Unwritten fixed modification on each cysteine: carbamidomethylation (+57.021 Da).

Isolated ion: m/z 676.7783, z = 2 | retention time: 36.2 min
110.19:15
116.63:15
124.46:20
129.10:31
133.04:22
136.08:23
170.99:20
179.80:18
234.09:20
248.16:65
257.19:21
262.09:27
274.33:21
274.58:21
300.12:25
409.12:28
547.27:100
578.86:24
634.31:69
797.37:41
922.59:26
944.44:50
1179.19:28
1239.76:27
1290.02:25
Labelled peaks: y2 +TK at 248.16; y5 +PSD at 547.27; y6 +S at 634.31; y7 +Y at 797.37; y8 +F at 944.44; b2 +CT at 262.09; b3 +M(ox) at 409.12; y1-H2O at 129.10; a1 at 133.04; a2 at 234.09; internal PSD at 300.12; immonium Y at 136.08
Call: CTM(ox)FYSPSDTK
Certainty: almost certain
Modified residues: oxidation on M3 | Elemental formula: C57H85N13O21S2 | Theoretical neutral mass: 1351.5424 Da | Mass error: -0.3 ppm | Matched intensity: 64% | Bonds covered: 6 of 10 | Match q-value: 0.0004 | Protein match: Complement C5 (C5, A0A6J2EZS2) | Organism: Zalophus californianus | Measured neutral mass: 1351.542 Da

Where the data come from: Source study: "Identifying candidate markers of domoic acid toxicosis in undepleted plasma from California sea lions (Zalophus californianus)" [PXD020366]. Origin (species): Zalophus californianus. Digestion: trypsin. Data acquired on Orbitrap Fusion Lumos.